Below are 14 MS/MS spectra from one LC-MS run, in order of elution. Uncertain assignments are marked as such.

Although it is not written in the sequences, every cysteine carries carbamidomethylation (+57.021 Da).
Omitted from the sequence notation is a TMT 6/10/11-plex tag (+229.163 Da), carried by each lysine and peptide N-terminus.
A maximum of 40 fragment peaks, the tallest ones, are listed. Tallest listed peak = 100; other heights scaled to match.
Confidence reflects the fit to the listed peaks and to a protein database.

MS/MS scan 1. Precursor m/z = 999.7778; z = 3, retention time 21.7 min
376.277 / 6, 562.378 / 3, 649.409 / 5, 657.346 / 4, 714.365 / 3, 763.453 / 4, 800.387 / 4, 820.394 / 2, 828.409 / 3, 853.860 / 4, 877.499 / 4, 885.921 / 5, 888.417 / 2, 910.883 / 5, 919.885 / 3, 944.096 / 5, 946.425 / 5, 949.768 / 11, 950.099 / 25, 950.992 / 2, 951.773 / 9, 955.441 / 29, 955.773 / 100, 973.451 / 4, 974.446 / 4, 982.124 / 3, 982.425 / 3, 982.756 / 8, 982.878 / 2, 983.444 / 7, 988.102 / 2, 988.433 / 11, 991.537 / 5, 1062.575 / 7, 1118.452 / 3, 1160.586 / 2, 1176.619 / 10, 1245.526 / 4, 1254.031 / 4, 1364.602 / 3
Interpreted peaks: y1 376.28 | y3 562.38 | y4 649.41 | y10^2+ 657.35 | y11^2+ 714.37 | y5 763.45 | b5 800.39 | y13^2+ 828.41 | y6 877.50 | b7 974.45 | y7 991.54 | y8 1062.58 | y9 1176.62
Candidate peptides:
- NNNNNSSSS[Phospho]NNNNHNANNNSSVK [about even, 50%]
- NNNNNSSS[Phospho]SNNNNHNANNNSSVK [less likely, 35%]
- NNNNNSS[Phospho]SSNNNNHNANNNSSVK [less likely, 5%]
- NNNNNS[Phospho]SSSNNNNHNANNNSSVK [less likely, 5%]
The peaks do not settle the modification site.
Observed mass: 2996.312 Da

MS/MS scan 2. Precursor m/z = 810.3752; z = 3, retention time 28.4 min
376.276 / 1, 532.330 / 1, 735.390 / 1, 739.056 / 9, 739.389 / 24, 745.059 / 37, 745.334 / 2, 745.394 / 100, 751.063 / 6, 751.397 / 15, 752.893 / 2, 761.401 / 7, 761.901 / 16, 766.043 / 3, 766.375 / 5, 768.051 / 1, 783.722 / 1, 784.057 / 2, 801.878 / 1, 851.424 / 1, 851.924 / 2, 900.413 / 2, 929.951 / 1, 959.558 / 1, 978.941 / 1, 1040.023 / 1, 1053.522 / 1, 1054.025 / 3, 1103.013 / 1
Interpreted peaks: y1 376.28 | y3-H3PO4 532.33 | y4 745.33 | b10-H3PO4^2+ 851.42 | b10-H3PO4^2+ 13C 851.92 | b10^2+ 900.41 | b4 959.56
Candidate peptides:
- NKEENCQS[Phospho]RDSS[Phospho]K [about even, 50%]
- NKEENCQS[Phospho]RDS[Phospho]SK [about even, 40%]
The peaks do not settle the modification site.
Observed mass: 2428.104 Da

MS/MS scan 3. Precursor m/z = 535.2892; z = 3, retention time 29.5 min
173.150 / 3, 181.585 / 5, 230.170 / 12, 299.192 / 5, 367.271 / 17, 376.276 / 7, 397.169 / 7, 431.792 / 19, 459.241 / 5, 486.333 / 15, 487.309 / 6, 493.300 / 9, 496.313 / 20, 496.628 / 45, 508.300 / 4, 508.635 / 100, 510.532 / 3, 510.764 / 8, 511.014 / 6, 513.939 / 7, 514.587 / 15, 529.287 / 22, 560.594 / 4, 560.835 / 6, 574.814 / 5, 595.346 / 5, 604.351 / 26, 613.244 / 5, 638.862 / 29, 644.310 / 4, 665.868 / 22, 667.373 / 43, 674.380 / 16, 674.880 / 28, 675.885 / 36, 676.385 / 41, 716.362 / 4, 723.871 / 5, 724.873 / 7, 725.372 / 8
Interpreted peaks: tag ion 230.17 | y2^2+ 367.27 | y1 376.28 | b1 397.17 | y3^2+ 431.79 | y4-H2O^2+ 487.31 | y4^2+ 496.31 | prec-H2O^3+ 529.29 | y5^2+ 560.84 | y6-H2O^2+ 595.35 | y6^2+ 604.35 | b3 613.24 | b4-H3PO4 644.31
Candidate peptides:
- S[Phospho]SEEEKK [highly likely, 95%]
PTMs: phosphorylation on S1 | Precursor error: -1.0 ppm | Explained intensity: 24% | Observed mass: 1602.846 Da

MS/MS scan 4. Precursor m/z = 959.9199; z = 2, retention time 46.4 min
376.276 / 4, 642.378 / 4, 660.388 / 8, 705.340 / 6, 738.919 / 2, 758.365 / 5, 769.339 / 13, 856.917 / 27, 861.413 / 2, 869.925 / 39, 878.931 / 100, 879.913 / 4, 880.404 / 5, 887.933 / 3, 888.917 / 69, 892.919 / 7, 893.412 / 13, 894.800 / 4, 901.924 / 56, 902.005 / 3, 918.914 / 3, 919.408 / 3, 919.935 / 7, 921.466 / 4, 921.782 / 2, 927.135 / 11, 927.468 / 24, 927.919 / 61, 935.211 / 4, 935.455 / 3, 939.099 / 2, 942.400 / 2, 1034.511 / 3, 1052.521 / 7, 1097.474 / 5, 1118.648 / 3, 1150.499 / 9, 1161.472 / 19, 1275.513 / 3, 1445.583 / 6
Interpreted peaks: y1 376.28 | y4-H3PO4 660.39 | b4-CH4SO 705.34 | y4 758.37 | b4 769.34 | prec-CH4SO^2+ 927.92 | y7-H3PO4 1052.52 | b7-CH4SO 1097.47 | y7 1150.50 | b7 1161.47 | b8 1275.51 | b10-H3PO4 1445.58
Candidate peptides:
- M[Oxidation]YNDYNDNTS[Phospho]K [more likely than not, 75%]
- M[Oxidation]YNDYNDNT[Phospho]SK [less likely, 10%]
The peaks do not settle the modification site.
Observed mass: 1917.825 Da

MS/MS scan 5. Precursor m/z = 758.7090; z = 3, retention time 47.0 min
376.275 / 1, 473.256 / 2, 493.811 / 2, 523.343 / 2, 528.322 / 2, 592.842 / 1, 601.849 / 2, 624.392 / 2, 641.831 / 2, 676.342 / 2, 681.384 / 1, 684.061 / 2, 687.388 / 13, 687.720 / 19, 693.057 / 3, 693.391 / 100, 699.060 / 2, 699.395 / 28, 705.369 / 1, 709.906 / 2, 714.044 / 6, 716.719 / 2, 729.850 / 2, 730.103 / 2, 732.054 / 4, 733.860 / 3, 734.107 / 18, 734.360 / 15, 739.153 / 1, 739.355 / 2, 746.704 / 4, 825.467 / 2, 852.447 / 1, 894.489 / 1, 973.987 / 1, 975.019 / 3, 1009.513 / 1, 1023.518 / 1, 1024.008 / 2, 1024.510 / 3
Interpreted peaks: y1 376.28 | b2 473.26 | b4^2+ 493.81 | y2 523.34 | b5-H3PO4^2+ 528.32 | b6-H3PO4^2+ 592.84 | y3 624.39 | b6^2+ 641.83 | b7-H3PO4^2+ 676.34 | y5 825.47 | y10-H3PO4^2+ 852.45 | y6-H3PO4 894.49
Candidate peptides:
- NEKRS[Phospho]ES[Phospho]NSTFK [highly likely, 90%]
PTMs: phosphorylation on S5 and phosphorylation on S7 | Precursor error: -0.5 ppm | Explained intensity: 7% | Observed mass: 2273.105 Da

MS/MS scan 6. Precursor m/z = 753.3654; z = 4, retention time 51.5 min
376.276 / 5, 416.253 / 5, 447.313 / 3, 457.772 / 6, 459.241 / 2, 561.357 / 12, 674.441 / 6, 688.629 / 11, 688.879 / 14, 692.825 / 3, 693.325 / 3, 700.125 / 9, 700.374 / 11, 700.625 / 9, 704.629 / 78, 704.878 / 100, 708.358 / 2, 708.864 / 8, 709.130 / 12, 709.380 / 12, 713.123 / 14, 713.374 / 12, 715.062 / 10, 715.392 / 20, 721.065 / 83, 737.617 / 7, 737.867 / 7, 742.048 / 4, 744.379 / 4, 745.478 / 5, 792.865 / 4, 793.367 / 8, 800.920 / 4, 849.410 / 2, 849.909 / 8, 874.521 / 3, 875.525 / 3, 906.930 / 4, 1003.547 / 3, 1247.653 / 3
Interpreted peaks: y1 376.28 | b2 459.24
Candidate peptides:
- NDNKLEKS[Phospho]S[Phospho]DEHM[Oxidation]NEK [about even, 60%]
Observed mass: 3009.432 Da

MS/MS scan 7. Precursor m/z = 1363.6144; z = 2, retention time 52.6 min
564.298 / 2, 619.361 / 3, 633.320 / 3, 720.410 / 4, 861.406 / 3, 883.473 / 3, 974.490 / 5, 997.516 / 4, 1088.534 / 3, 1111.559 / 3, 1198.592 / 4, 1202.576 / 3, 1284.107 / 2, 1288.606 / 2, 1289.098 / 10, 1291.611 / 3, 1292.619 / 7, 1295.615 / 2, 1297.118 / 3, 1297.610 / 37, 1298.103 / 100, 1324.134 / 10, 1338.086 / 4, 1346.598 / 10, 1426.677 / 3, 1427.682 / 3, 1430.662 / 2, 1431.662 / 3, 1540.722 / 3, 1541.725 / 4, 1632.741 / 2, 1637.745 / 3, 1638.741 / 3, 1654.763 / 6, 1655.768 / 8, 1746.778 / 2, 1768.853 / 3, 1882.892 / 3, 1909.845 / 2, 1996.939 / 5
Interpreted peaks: b3 564.30 | y3 619.36 | b4-H3PO4 633.32 | y4 720.41 | b6-H3PO4 861.41 | y5 883.47 | b7-H3PO4 974.49 | y6 997.52 | b8-H3PO4 1088.53 | y7 1111.56 | y8 1198.59 | b9-H3PO4 1202.58 | y9-NH3 1295.62 | y10 1426.68 | y10 13C 1427.68 | b11-H3PO4 1430.66 | b11-H3PO4 13C 1431.66 | y11 1540.72 | y11 13C 1541.73 | y12-NH3 1637.75 | y12-NH3 13C 1638.74 | y12 1654.76 | y12 13C 1655.77
Candidate peptides:
- NGYS[Phospho]NNINNNNSNNYTNEK [almost certain, 99%]
PTMs: phosphorylation on S4 | Precursor error: +0.3 ppm | Explained intensity: 28% | Observed mass: 2725.214 Da

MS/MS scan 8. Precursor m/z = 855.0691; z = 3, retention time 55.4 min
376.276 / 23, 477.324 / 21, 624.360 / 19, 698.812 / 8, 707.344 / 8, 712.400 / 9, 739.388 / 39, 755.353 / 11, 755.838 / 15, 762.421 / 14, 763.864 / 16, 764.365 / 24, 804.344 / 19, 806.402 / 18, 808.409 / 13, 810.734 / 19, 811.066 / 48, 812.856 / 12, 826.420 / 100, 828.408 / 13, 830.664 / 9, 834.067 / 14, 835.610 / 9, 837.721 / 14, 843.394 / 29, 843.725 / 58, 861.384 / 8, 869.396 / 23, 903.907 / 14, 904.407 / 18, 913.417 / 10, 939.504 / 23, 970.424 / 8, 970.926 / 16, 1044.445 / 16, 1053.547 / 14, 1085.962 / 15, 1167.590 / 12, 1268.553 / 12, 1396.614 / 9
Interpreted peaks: y1 376.28 | y2 477.32 | y3 624.36 | b9^2+ 698.81 | b4-H3PO4 712.40 | y4 739.39 | b10^2+ 755.84 | y5-CH4SO 762.42 | b11-H3PO4^2+ 763.86 | b11-H3PO4^2+ 13C 764.37 | b11-NH3^2+ 804.34 | y5-H2O 808.41 | b11^2+ 812.86 | y5 826.42 | b12^2+ 869.40 | b13-H2O^2+ 903.91 | b13-H2O^2+ 13C 904.41 | y6 939.50 | b14^2+ 970.42 | b14^2+ 13C 970.93 | y7 1053.55 | b16-NH3^2+ 1085.96 | y8 1167.59 | b8 1268.55 | b9 1396.61
Candidate peptides:
- HIS[Phospho]YNTNEQNNLSDM[Oxidation]TK [about even, 60%]
- HISYNT[Phospho]NEQNNLSDM[Oxidation]TK [less likely, 35%]
The peaks do not settle the modification site.
Observed mass: 2562.185 Da

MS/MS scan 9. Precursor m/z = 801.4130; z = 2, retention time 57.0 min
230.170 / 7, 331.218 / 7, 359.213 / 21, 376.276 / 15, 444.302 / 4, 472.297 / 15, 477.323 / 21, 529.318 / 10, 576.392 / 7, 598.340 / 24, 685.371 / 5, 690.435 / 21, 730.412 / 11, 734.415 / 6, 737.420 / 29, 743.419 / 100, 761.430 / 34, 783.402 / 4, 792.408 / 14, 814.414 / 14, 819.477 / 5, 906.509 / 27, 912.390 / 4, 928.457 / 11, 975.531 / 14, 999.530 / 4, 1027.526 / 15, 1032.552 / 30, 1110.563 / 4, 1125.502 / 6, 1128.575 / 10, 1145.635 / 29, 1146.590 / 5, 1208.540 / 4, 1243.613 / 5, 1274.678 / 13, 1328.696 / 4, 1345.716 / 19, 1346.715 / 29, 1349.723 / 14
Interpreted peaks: tag ion 230.17 | a1 331.22 | b1 359.21 | y1 376.28 | a2 444.30 | b2 472.30 | y2 477.32 | b3 529.32 | y3 576.39 | b4-H3PO4 598.34 | b5-H3PO4 685.37 | y4 690.44 | prec-H2O^2+ 792.41 | b6-H3PO4 814.41 | y5 819.48 | y6 906.51 | b6 912.39 | b7-H3PO4 928.46 | y7-H3PO4 975.53 | b8-H3PO4 1027.53 | y8-H3PO4 1032.55 | b8 1125.50 | b9-H3PO4 1128.58 | y9-H3PO4 1145.64 | b9-H2O 1208.54 | y9 1243.61
Candidate peptides:
- ELGS[Phospho]SENVTK [highly likely, 95%]
- ELGSS[Phospho]ENVTK [less likely, 5%]
The peaks do not settle the modification site.
PTMs: phosphorylation on S4 | Precursor error: -0.0 ppm | Explained intensity: 56% | Observed mass: 1600.811 Da

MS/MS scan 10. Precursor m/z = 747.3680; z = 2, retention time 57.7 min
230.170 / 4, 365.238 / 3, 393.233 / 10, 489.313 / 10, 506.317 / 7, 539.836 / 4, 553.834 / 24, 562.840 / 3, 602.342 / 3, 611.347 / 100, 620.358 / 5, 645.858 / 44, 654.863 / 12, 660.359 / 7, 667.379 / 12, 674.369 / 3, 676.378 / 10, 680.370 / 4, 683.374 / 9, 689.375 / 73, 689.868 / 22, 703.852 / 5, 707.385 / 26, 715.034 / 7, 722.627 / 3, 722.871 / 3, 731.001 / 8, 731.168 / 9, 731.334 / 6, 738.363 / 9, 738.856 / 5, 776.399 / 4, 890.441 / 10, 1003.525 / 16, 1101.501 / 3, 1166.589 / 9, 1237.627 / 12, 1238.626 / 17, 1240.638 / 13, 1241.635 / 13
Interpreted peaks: tag ion 230.17 | a1 365.24 | b1 393.23 | b4^2+ 489.31 | b2 506.32 | b5^2+ 553.83 | b6^2+ 611.35 | b3 620.36 | b7-H3PO4^2+ 645.86 | prec-H2O^2+ 738.36 | prec-NH3^2+ 738.86 | y5-H3PO4 776.40 | y6-H3PO4 890.44 | y7-H3PO4 1003.53 | y7 1101.50
Candidate peptides:
- YLNKEDS[Phospho]S [more likely than not, 70%]
- YLNKEDSS[Phospho] [less likely, 25%]
The peaks do not settle the modification site.
Observed mass: 1492.721 Da

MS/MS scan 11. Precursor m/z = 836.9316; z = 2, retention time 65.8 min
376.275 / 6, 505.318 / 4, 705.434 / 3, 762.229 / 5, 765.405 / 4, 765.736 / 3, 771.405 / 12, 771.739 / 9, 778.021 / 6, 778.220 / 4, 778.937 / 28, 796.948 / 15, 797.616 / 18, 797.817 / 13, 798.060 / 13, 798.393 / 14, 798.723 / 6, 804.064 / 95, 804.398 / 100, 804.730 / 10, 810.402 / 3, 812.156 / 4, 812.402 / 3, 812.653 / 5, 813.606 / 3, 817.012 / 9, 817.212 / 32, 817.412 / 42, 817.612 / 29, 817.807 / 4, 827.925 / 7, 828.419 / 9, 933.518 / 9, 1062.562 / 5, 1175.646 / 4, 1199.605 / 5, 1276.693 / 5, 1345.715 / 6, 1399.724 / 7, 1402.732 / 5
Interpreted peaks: y1 376.28 | y2 505.32 | y4 705.43 | prec-H2O^2+ 827.93 | prec-NH3^2+ 828.42 | y6 933.52 | y7 1062.56 | y8 1175.65 | b9-H3PO4 1199.61 | y9 1276.69
Candidate peptides:
- S[Phospho]TLENNSLEK [highly likely, 90%]
PTMs: phosphorylation on S1 | Precursor error: +0.0 ppm | Explained intensity: 10% | Observed mass: 1671.849 Da

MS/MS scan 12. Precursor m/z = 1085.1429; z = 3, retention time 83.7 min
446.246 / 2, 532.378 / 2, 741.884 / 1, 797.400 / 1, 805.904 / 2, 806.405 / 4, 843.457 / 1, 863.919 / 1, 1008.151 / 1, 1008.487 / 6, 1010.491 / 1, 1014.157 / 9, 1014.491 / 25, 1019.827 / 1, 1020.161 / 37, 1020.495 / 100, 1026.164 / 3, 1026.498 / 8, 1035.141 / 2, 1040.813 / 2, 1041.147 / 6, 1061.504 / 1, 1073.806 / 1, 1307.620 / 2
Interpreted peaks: b2 446.25 | y2 532.38 | y11-NH3^2+ 797.40 | y11^2+ 805.90 | y11^2+ 13C 806.41 | b5 843.46
Candidate peptides:
- TDLFHS[Phospho]TYSS[Phospho]DEYNSEVQNDRK [less likely, 15%]
- TDLFHS[Phospho]TYS[Phospho]SDEYNSEVQNDRK [less likely, 15%]
- TDLFHSTYS[Phospho]S[Phospho]DEYNSEVQNDRK [less likely, 5%]
- TDLFHS[Phospho]T[Phospho]YSSDEYNSEVQNDRK [less likely, 5%]
The peaks do not settle the modification site.
Observed mass: 3252.407 Da

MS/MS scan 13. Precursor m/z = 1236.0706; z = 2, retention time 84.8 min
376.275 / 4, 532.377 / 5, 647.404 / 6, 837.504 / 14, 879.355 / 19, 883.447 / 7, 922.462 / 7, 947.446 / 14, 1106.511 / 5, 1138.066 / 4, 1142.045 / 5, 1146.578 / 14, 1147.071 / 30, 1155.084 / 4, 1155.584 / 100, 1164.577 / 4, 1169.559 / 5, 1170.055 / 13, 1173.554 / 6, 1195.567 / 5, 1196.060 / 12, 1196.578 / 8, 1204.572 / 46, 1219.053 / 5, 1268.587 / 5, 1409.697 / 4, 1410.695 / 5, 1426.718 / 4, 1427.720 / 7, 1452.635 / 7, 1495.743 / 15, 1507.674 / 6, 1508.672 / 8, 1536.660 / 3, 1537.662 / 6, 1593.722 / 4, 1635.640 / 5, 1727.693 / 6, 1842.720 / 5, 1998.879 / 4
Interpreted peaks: y1 376.28 | y5 837.50 | b6-CH4SO 883.45 | b6 947.45 | y10-H3PO4 1426.72 | y10-H3PO4 13C 1427.72 | y10-NH3 1507.67 | y10-NH3 13C 1508.67 | b11-H3PO4 1536.66 | b11-H3PO4 13C 1537.66
Candidate peptides:
- NNNM[Oxidation]IDQYNS[Phospho]DSNFIK [about even, 60%]
Observed mass: 2470.127 Da

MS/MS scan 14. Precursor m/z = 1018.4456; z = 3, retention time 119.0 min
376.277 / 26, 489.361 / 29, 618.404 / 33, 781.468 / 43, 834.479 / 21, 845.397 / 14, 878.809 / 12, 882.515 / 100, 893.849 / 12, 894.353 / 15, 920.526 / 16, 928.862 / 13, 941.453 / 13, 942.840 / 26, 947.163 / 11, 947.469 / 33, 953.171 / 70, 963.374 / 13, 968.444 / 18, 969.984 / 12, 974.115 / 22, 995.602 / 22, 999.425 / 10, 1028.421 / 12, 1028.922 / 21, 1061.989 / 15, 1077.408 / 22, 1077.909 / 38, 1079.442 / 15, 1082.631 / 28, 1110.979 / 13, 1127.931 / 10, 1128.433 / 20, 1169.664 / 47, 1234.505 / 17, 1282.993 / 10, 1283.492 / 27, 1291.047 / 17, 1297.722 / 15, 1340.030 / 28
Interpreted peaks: y1 376.28 | y2 489.36 | y3 618.40 | y4 781.47 | b5 845.40 | b12^2+ 878.81 | y5 882.52 | b13-H3PO4^2+ 893.85 | b13-H3PO4^2+ 13C 894.35 | b13^2+ 942.84 | y6 995.60 | b16-H2O^2+ 1077.41 | b16-NH3^2+ 1077.91 | y7 1082.63 | b17-H2O^2+ 1127.93 | b17-NH3^2+ 1128.43 | y8 1169.66 | y18-NH3^2+ 1234.51 | b19^2+ 1282.99 | b9-H3PO4 1283.49 | y9 1297.72
Candidate peptides:
- DHSFES[Phospho]S[Phospho]SDNNFQSSITYELK [less likely, 30%]
- DHSFESS[Phospho]S[Phospho]DNNFQSSITYELK [less likely, 30%]
- DHSFES[Phospho]SS[Phospho]DNNFQSSITYELK [less likely, 25%]
- DHS[Phospho]FESS[Phospho]SDNNFQSSITYELK [less likely, 5%]
The peaks do not settle the modification site.
Observed mass: 3052.315 Da

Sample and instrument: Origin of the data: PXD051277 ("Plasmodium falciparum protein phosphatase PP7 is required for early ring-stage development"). The specimen is from Plasmodium falciparum 3D7. Conditions of this sample: strain: 3D7 DiCre PP7-HA:loxP; material: schizonts (saponin-lysed parasite pellet); medium: RPMI 1640 with Albumax II in human erythrocytes; extract: SMOAC phosphopeptide enrichment, basic reversed-phase fractionation; tmt channels: vehicle (DMSO) vs rapamycin-induced PP7 disruption, 5 each; fraction: fraction 4. The peptides come from proteins digested with trypsin. Acquisition details: instrument Orbitrap Eclipse, fragmentation CID.